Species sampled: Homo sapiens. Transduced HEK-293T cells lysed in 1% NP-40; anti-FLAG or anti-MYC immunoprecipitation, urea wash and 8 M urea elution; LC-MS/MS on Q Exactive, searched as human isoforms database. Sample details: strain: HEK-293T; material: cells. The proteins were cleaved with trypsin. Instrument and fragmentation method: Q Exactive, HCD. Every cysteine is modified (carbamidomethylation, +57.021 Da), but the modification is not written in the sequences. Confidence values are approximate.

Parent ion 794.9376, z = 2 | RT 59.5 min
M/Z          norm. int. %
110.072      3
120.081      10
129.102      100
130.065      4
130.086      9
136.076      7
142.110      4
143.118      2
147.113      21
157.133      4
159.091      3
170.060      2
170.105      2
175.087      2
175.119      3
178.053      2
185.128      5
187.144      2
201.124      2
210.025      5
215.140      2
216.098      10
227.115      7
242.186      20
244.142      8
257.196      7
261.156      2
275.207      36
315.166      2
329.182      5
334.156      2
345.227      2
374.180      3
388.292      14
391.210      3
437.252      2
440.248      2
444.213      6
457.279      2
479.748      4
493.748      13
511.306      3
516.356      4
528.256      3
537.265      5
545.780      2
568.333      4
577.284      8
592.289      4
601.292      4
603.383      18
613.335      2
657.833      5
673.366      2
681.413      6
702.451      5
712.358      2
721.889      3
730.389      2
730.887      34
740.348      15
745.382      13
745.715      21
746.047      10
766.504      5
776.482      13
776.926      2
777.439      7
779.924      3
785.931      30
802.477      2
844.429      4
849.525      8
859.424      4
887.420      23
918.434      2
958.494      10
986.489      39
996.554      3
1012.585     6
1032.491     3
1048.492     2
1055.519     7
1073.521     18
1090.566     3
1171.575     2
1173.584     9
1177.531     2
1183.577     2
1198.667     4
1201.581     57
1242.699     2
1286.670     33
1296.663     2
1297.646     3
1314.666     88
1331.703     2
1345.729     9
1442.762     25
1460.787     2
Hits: {"SRFWYFVSQLKK": "secure, 99%"}
Chemical formula: C78H113N19O17
Calculated monoisotopic mass: 1587.8562 Da
Intensity explained: 78%
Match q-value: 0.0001
Protein's organism: Homo sapiens
Stretches of unproven order: S1-R2
Peak labels:
| m/z | ion |
|---|---|
| 147.113 | y1 +K |
| 275.207 | y2 +K |
| 388.292 | y3 +L |
| 516.356 | y4 +Q |
| 603.383 | y5 +S |
| 702.451 | y6 +V |
| 849.525 | y7 +F |
| 1012.585 | y8 +Y |
| 1198.667 | y9 +W |
| 1345.729 | y10 +F |
| 673.366 | y10(2+) |
| 244.142 | b2 +SR |
| 391.210 | b3 +F |
| 577.284 | b4 +W |
| 740.348 | b5 +Y |
| 887.420 | b6 +F |
| 444.213 | b6(2+) |
| 986.489 | b7 +V |
| 493.748 | b7(2+) |
| 1073.521 | b8 +S |
| 537.265 | b8(2+) |
| 1201.581 | b9 +Q |
| 601.292 | b9(2+) |
| 1314.666 | b10 +L |
| 657.833 | b10(2+) |
| 1442.762 | b11 +K |
| 721.889 | b11(2+) |
| 129.102 | y1-H2O |
| 130.086 | y1-NH3 |
| 257.196 | y2-H2O |
| 227.115 | b2-NH3 |
| 374.180 | b3-NH3 |
| 1055.519 | b8-H2O |
| 528.256 | b8-H2O(2+) |
| 1183.577 | b9-H2O |
| 592.289 | b9-H2O(2+) |
| 1296.663 | b10-H2O |
| 1297.646 | b10-NH3 |
| 712.358 | a5 |
| 859.424 | a6 |
| 958.494 | a7 |
| 1173.584 | a9 |
| 1286.670 | a10 |
| 785.931 | precursor-H2O(2+) |
| 216.098 | int. SQ |
| 242.186 | int. LK |
| 315.166 | int. VSQ |
| 329.182 | int. SQL |
| 334.156 | int. FW |
| 457.279 | int. SQLK |
| 120.081 | imm(F) |
| 136.076 | imm(Y) |
| 159.091 | imm(W) |